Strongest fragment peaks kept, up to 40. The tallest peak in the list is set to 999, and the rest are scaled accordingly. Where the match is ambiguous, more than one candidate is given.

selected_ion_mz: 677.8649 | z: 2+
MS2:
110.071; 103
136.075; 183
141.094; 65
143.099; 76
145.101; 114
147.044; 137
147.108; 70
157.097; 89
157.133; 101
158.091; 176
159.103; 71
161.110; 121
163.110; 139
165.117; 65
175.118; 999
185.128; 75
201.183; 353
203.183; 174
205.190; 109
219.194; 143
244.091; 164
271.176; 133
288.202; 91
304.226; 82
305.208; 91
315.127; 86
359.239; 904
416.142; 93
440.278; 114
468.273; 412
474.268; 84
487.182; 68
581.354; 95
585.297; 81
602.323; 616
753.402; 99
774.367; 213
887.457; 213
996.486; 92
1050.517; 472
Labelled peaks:
  175.118 y1 +R
  288.202 y2 +I
  359.239 y3 +A
  474.268 y4 +D
  602.323 y5 +Q
  774.367 y7 +GD
  887.457 y8 +L
  468.273 b1 +[+304.2054]-Y
  581.354 b2 +L
  753.402 b4 +GD
  996.486 b6 +QD
  158.091 y1-NH3
  271.176 y2-NH3
  585.297 y5-NH3
  440.278 a1
  157.133 internal AI-CO
  185.128 internal AI
  244.091 internal DQ
  315.127 internal QDA
  416.142 internal GDQD
  136.075 immonium Y
Possible sequences:
* [+304.2054]-YLGDQDAIR (near certain, 99%)
Modifications: an iTRAQ 8-plex tag on the N-terminus | Precursor error: -3.2 ppm | Cleavages seen: 7 of 8 | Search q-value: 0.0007 | Protein: Phosphoglycerate mutase (PGAM_6, B7FU06) | Protein positions: 263-271 | Neutral mass: 1353.715 Da

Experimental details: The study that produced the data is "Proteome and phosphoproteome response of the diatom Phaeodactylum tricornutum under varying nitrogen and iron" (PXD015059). Organism: Phaeodactylum tricornutum. Sample conditions: material: cells. Cleavage enzyme: trypsin. Instrument of acquisition: LTQ Orbitrap Velos.